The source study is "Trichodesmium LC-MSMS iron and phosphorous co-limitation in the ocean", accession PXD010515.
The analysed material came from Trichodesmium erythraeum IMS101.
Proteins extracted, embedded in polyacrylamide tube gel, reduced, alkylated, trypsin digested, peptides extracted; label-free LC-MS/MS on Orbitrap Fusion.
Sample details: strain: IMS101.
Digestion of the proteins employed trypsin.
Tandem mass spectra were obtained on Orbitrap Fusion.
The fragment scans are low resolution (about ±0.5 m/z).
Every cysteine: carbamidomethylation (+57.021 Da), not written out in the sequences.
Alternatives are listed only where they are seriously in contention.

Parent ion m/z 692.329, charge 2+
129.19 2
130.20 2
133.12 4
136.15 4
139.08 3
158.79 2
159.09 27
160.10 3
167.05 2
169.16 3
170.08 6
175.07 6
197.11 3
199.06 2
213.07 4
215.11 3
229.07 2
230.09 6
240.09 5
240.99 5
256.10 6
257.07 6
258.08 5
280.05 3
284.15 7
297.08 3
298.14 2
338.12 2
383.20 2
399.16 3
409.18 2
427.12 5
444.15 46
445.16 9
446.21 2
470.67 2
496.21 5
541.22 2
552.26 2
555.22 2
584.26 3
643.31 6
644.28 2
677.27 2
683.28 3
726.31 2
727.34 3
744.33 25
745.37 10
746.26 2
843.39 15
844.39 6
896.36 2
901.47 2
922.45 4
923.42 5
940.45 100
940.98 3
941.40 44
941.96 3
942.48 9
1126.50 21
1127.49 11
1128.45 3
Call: CPWPVTFSYAR (confident)
Elemental formula: C65H90N16O16S; Share of listed intensity explained: 67%; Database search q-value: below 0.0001; Source protein: Probable fructose-bisphosphate aldolase class 1 (Tery_1687, Q114W6); Residues: 286-296; Neutral mass: 1382.643 Da; Order not fixed by the main ion series: C1-P2, Y9-A10
Peak assignments:
| m/z | ion |
|---|---|
| 136.15 | imm(Y) |
| 159.09 | imm(W) |
| 175.07 | y1 |
| 229.07 | y2-NH3 |
| 230.09 | a2 |
| 240.09 | b2-H2O |
| 258.08 | b2 |
| 409.18 | y3 |
| 444.15 | b3 |
| 445.16 | b3 M+1 |
| 470.67 | y8++ |
| 496.21 | y4 |
| 541.22 | b4 |
| 643.31 | y5 |
| 644.28 | y5 M+1 |
| 683.28 | p-H2O++ |
| 726.31 | y6-H2O |
| 727.34 | y6-NH3 |
| 744.33 | y6 |
| 745.37 | y6 M+1 |
| 843.39 | y7 |
| 844.39 | y7 M+1 |
| 922.45 | y8-H2O |
| 923.42 | y8-NH3 |
| 940.45 | y8 |
| 1126.50 | y9 |
| 1127.49 | y9 M+1 |